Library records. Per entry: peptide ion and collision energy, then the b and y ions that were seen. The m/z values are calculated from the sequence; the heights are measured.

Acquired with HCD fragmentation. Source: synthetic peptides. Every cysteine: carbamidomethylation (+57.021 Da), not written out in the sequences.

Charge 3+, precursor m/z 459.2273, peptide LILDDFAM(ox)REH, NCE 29
156.077 | 26.2 = y1
227.175 | 26.9 = b2
285.119 | 1.9 = y2
294.632 | 0.7 = y4^2
330.150 | 3.4 = y5^2
340.259 | 0.6 = b3
403.684 | 18.4 = y6^2
441.220 | 7.2 = y3
461.198 | 28.5 = y7^2
518.711 | 39.0 = y8^2
575.253 | 100.0 = y9^2
588.256 | 11.2 = y4
631.795 | 15.6 = y10^2
659.293 | 18.9 = y5
806.361 | 7.4 = y6
921.388 | 8.6 = y7
1036.415 | 9.8 = y8
1149.499 | 0.7 = y9

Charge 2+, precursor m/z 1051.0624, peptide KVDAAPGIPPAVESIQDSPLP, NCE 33
116.071 | 8.9 = y1
229.155 | 5.4 = y2
326.207 | 13.8 = y3
343.198 | 2.9 = b3
413.239 | 2.9 = y4
414.235 | 4.5 = b4
485.272 | 21.8 = b5
582.325 | 2.9 = b6
639.346 | 7.0 = b7
752.430 | 100.0 = b8
849.483 | 6.4 = b9
1017.573 | 4.7 = b11
1116.641 | 4.3 = b12
1332.716 | 3.9 = b14
1349.695 | 10.0 = y13

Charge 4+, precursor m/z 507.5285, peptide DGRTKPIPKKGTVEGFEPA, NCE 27
187.108 | 50.7 = y2
328.180 | 0.8 = b6^2
384.722 | 10.3 = b7^2
497.296 | 1.4 = b9^2
503.291 | 3.5 = b14^3
522.298 | 3.3 = b15^3
558.299 | 2.0 = b5
571.321 | 29.4 = b16^3
614.335 | 100.0 = b17^3
689.912 | 2.1 = b13^2
754.433 | 3.1 = b14^2
768.436 | 3.8 = b7
782.944 | 2.9 = b15^2
856.478 | 4.5 = b16^2

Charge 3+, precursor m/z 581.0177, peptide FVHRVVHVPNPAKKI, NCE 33
132.102 | 1.8 = y1
260.197 | 15.4 = y2
320.190 | 2.3 = b5^2
369.724 | 4.4 = b6^2
384.242 | 30.3 = y7^2
388.292 | 4.0 = y3
433.777 | 3.3 = y8^2
438.254 | 100.0 = b7^2
487.788 | 34.5 = b8^2
540.304 | 2.9 = b4
556.382 | 23.8 = y5
593.336 | 10.5 = b10^2
639.373 | 3.1 = b5
641.862 | 3.1 = b11^2
670.425 | 4.7 = y6
677.381 | 7.5 = b12^2
738.441 | 16.9 = b6
741.428 | 7.8 = b13^2
747.954 | 7.8 = y13^2
767.477 | 47.6 = y7
866.546 | 3.7 = y8
875.500 | 21.1 = b7
974.568 | 33.0 = b8
1185.664 | 3.1 = b10

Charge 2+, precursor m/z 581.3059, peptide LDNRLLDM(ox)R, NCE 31
175.119 | 4.6 = y1
229.118 | 0.7 = b2
322.154 | 58.5 = y2
437.181 | 0.7 = y3
467.250 | 49.5 = y7^2
499.262 | 3.3 = b4
524.764 | 0.5 = y8^2
612.346 | 28.7 = b5
663.349 | 2.7 = y5
725.430 | 3.1 = b6
840.457 | 100.0 = b7
987.493 | 0.6 = b8

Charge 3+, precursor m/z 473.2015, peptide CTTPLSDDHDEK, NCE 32
147.113 | 28.3 = y1
262.086 | 22.9 = b2
264.624 | 5.1 = y4^2
276.155 | 35.2 = y2
322.138 | 10.3 = y5^2
363.133 | 13.6 = b3
379.651 | 3.8 = y6^2
391.182 | 11.8 = y3
423.167 | 16.0 = y7^2
479.709 | 11.6 = y8^2
528.236 | 100.0 = y9^2
528.241 | 100.0 = y4
578.759 | 13.8 = y10^2
643.268 | 15.9 = y5
660.302 | 2.7 = b6
758.295 | 15.9 = y6
845.327 | 75.0 = y7
958.411 | 36.4 = y8
1055.464 | 13.0 = y9

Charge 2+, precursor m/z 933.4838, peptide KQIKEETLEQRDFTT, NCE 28
221.113 | 5.3 = y2
257.161 | 28.5 = b2
370.245 | 87.3 = b3
498.340 | 42.5 = b4
627.382 | 19.0 = b5
639.310 | 20.7 = y5
692.383 | 17.8 = b11^2
748.865 | 22.8 = y12^2
749.897 | 51.1 = b12^2
756.425 | 23.9 = b6
767.368 | 58.1 = y6
805.407 | 42.4 = y13^2
823.431 | 66.6 = b13^2
857.473 | 11.4 = b7
869.436 | 58.5 = y14^2
873.955 | 100.0 = b14^2
896.411 | 42.7 = y7
970.557 | 21.7 = b8
1009.495 | 24.3 = y8
1099.599 | 30.7 = b9
1110.543 | 49.1 = y9
1227.658 | 8.0 = b10
1239.585 | 41.5 = y10
1368.628 | 48.8 = y11
1496.723 | 21.0 = y12
1609.807 | 7.4 = y13

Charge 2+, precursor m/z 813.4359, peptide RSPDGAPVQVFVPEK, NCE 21
147.113 | 5.0 = y1
373.208 | 100.0 = y3
456.220 | 28.0 = b4
472.277 | 5.6 = y4
504.267 | 16.1 = b10^2
577.801 | 14.1 = b11^2
584.279 | 5.0 = b6
619.345 | 7.8 = y5
627.336 | 17.8 = b12^2
780.400 | 4.6 = b8
1007.527 | 10.4 = b10
1042.593 | 3.8 = y9
1154.595 | 10.6 = b11
1170.652 | 19.0 = y11
1253.664 | 77.4 = b12
1479.759 | 4.7 = b14

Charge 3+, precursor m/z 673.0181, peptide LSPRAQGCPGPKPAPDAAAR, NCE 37
175.119 | 10.2 = y1
201.123 | 4.6 = b2
246.156 | 1.8 = y2
300.659 | 5.7 = y6^2
317.193 | 1.4 = y3
384.704 | 3.5 = y8^2
388.230 | 31.8 = y4
435.716 | 2.0 = b8^2
448.751 | 1.1 = y9^2
454.277 | 2.2 = b4
503.257 | 2.6 = y5
512.753 | 1.5 = b10^2
525.788 | 1.6 = y11^2
574.315 | 7.1 = y12^2
600.310 | 19.6 = y6
653.373 | 3.5 = b6
671.347 | 8.7 = y7
673.854 | 3.2 = b13^2
682.841 | 2.2 = y14^2
709.372 | 1.6 = b14^2
710.394 | 6.0 = b7
768.400 | 100.0 = y8
782.388 | 2.8 = y16^2
815.412 | 5.2 = b16^2
870.425 | 22.9 = b8
896.495 | 7.4 = y9
908.965 | 1.1 = y18^2
952.481 | 1.7 = y19^2
993.548 | 7.7 = y10
1024.499 | 30.1 = b10
1050.569 | 5.2 = y11
1147.622 | 3.6 = y12
1249.647 | 5.0 = b12